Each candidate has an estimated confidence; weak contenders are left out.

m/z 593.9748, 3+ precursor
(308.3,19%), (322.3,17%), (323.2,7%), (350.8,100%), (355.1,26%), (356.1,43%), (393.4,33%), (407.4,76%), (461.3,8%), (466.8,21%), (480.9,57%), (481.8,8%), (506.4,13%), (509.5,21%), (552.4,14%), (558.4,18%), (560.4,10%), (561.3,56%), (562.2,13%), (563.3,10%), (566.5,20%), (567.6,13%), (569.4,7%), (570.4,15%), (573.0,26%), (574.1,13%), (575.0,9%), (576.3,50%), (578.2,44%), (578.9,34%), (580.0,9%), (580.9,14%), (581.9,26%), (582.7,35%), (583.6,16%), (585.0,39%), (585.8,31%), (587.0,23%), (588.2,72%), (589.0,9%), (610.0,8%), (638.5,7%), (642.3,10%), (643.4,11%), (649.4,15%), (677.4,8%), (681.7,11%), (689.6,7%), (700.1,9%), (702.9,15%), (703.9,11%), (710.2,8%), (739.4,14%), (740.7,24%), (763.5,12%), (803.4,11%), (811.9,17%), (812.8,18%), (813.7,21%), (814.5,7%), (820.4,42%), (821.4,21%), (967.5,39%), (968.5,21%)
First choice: [TMTpro]-GGSHGLFGNSTAQSR (near certain)
Molecular formula: C68[13C]7H119N23[15N]2O25
Mass error: +2.3 ppm
Matched intensity: 41%
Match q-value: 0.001
Source protein: Trinucleotide repeat-containing gene 6B protein (TNRC6B, Q9UPQ9)
Residues: 1195-1209
Taxon: Homo sapiens
Peak annotations:
(308.3,19%) unassigned, (322.3,17%) b4²⁺, (323.2,7%) unassigned, (350.8,100%) b5²⁺, (355.1,26%) unassigned, (356.1,43%) unassigned, (393.4,33%) unassigned, (407.4,76%) b6²⁺, (461.3,8%) y4, (466.8,21%) unassigned, (480.9,57%) b7²⁺, (481.8,8%) unassigned, (506.4,13%) b3, (509.5,21%) b8²⁺, (552.4,14%) unassigned, (558.4,18%) unassigned, (560.4,10%) unassigned, (561.3,56%) unassigned, (562.2,13%) unassigned, (563.3,10%) unassigned, (566.5,20%) b9²⁺, (567.6,13%) unassigned, (569.4,7%) y11²⁺, (570.4,15%) unassigned, (573.0,26%) unassigned, (574.1,13%) unassigned, (575.0,9%) unassigned, (576.3,50%) unassigned, (578.2,44%) unassigned, (578.9,34%) unassigned, (580.0,9%) unassigned, (580.9,14%) unassigned, (581.9,26%) unassigned, (582.7,35%) unassigned, (583.6,16%) unassigned, (585.0,39%) unassigned, (585.8,31%) unassigned, (587.0,23%) unassigned, (588.2,72%) p-H2O³⁺, (589.0,9%) unassigned, (610.0,8%) b10²⁺, (638.5,7%) unassigned, (642.3,10%) unassigned, (643.4,11%) b4, (649.4,15%) y6, (677.4,8%) unassigned, (681.7,11%) y13²⁺, (689.6,7%) unassigned, (700.1,9%) unassigned, (702.9,15%) unassigned, (703.9,11%) unassigned, (710.2,8%) y14²⁺, (739.4,14%) unassigned, (740.7,24%) unassigned, (763.5,12%) y7, (803.4,11%) b14²⁺ or y8-NH3, (811.9,17%) unassigned, (812.8,18%) unassigned, (813.7,21%) unassigned, (814.5,7%) unassigned, (820.4,42%) y8, (821.4,21%) y8 13C, (967.5,39%) y9, (968.5,21%) y9 13C

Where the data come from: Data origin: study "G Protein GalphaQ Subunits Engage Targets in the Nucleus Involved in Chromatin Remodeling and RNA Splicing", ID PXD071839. The sample is from Homo sapiens. Recorded for this sample: strain: HEK293A; material: cells; extract: streptavidin pulldown of biotinylated proteins; multiplexed conditions: Galphaq(Q209L)-TurboID, Galphaq(wild type)-TurboID, TurboID-CaaX control. Cleaved with trypsin. Fragmentation: CID; instrument: Orbitrap Fusion. Fragment m/z values are accurate only to about 0.5.